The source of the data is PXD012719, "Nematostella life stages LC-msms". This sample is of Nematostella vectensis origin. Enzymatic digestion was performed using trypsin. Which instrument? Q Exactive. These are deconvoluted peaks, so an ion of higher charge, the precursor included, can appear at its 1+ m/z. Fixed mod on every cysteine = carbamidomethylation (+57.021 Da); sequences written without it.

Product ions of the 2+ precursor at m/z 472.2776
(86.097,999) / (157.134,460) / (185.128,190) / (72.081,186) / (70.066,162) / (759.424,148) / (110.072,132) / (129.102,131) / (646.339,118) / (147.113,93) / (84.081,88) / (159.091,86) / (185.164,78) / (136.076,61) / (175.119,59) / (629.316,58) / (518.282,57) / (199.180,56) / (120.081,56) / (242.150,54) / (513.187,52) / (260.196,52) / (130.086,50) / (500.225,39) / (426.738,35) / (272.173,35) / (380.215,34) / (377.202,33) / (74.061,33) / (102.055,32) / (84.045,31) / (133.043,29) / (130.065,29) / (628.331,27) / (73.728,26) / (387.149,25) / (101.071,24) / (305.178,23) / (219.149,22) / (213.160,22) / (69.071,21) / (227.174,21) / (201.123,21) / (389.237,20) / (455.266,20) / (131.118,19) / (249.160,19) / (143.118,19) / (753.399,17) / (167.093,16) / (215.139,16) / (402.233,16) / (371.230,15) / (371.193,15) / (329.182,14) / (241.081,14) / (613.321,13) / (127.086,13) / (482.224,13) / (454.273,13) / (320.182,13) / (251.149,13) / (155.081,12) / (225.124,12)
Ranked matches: {"ALIQEEIK": "99%"}
Elemental formula: C42H74N10O14; Mass error: +2.2 ppm; Matched intensity: 65%; Protein's organism: Nematostella vectensis; Precursor neutral mass: 942.541 Da; Stretches of unproven order: A1-L2
Annotated peaks:
(86.097,999) L/I immonium / (157.134,460) a2 / (185.128,190) b2 / (72.081,186) unknown / (70.066,162) unknown / (759.424,148) y6 / (110.072,132) unknown / (129.102,131) y1-H2O / (646.339,118) y5 / (147.113,93) y1 / (84.081,88) K-NH3 immonium / (159.091,86) unknown / (185.164,78) unknown / (136.076,61) unknown / (175.119,59) unknown / (629.316,58) y5-NH3 / (518.282,57) y4 / (199.180,56) internal LI-CO / (120.081,56) unknown / (242.150,54) internal IQ / (513.187,52) unknown / (260.196,52) y2 / (130.086,50) y1-NH3 / (500.225,39) unknown / (426.738,35) unknown / (272.173,35) unknown / (380.215,34) y6^2 / (377.202,33) unknown / (74.061,33) unknown / (102.055,32) E immonium / (84.045,31) E-H2O immonium / (133.043,29) unknown / (130.065,29) unknown / (628.331,27) y5-H2O / (73.728,26) unknown / (387.149,25) internal QEE / (101.071,24) Q immonium / (305.178,23) unknown / (219.149,22) unknown / (213.160,22) unknown / (69.071,21) unknown / (227.174,21) internal LI / (201.123,21) unknown / (389.237,20) y3 / (455.266,20) unknown / (131.118,19) unknown / (249.160,19) unknown / (143.118,19) unknown / (753.399,17) unknown / (167.093,16) unknown / (215.139,16) unknown / (402.233,16) unknown / (371.230,15) y3-H2O / (371.193,15) internal IQE / (329.182,14) unknown / (241.081,14) unknown / (613.321,13) unknown / (127.086,13) unknown / (482.224,13) unknown / (454.273,13) unknown / (320.182,13) unknown / (251.149,13) unknown / (155.081,12) unknown / (225.124,12) unknown